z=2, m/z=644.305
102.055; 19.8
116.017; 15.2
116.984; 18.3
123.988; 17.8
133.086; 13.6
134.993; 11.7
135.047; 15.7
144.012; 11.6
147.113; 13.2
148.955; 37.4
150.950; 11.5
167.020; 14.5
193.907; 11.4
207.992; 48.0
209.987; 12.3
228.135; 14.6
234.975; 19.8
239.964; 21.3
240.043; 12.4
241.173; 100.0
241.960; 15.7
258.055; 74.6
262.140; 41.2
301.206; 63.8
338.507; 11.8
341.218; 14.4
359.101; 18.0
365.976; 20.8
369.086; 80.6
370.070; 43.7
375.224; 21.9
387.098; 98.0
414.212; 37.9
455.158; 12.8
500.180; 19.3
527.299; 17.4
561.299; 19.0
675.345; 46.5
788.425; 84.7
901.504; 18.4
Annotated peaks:
* 147.113 = y1
* 262.140 = y2
* 375.224 = y3
* 561.299 = y4
* 675.345 = y5
* 788.425 = y6
* 901.504 = y7
* 258.055 = b2
* 387.098 = b3
* 500.180 = b4
* 240.043 = b2-H2O
* 369.086 = b3-H2O
* 370.070 = b3-NH3
* 116.017 = a1
* 359.101 = a3
* 228.135 = int IN
* 341.218 = int IIN
* 414.212 = int INW
* 527.299 = int IINW
* 102.055 = E immonium
Top hit: C(pyrocam)NEIINWLDK [fair]

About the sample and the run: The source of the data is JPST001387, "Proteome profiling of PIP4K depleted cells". The sample was obtained from Homo sapiens. Experimental condition: strain: U2OS; material: cells. Digestion of the proteins employed trypsin. Instrument of acquisition: Q Exactive.